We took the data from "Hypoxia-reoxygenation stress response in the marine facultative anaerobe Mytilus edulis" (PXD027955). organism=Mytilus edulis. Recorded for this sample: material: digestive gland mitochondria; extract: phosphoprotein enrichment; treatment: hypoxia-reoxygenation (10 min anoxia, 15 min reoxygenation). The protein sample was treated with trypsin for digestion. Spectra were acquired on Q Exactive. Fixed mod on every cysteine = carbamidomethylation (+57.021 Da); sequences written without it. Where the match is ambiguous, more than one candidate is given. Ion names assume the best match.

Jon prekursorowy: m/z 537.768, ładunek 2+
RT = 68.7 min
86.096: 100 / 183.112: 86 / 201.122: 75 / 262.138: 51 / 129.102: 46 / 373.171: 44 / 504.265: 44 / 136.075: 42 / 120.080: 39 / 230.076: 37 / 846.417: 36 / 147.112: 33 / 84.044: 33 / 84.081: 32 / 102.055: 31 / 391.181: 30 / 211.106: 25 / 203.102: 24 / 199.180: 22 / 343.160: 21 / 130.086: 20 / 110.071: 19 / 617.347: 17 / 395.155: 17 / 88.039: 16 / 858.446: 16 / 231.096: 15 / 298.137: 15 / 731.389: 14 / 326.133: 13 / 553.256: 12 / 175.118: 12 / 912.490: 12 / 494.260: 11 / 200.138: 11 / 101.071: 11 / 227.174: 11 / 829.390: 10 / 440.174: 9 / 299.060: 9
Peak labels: 147.112 -> y1 +K, 262.138 -> y2 +D, 391.181 -> y3 +E, 504.265 -> y4 +L, 617.347 -> y5 +L, 731.389 -> y6 +N, 846.417 -> y7 +D, 129.102 -> y1-H2O, 130.086 -> y1-NH3, 373.171 -> y3-H2O, 829.390 -> y7-NH3, 211.106 -> b2-H2O, 326.133 -> b3-H2O, 440.174 -> b4-H2O, 553.256 -> b5-H2O, 102.055 -> a1, 201.122 -> a2, 199.180 -> int. LL-CO, 227.174 -> int. LL, 230.076 -> int. DN, 343.160 -> int. DNL, 84.044 -> immonium E-H2O, 84.081 -> immonium K-NH3, 86.096 -> immonium L/I, 88.039 -> immonium D
Interpretation: EVDNLLEDK
Confidence: 0.99
Formula: C45H75N11O19; Share of listed intensity explained: 70%; Cleavages seen: 7 of 8; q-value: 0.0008; Protein match: IolG (MEDL_37342, A0A8S3SU72); Position in protein: 101-109; Order taken from the database: E1-V2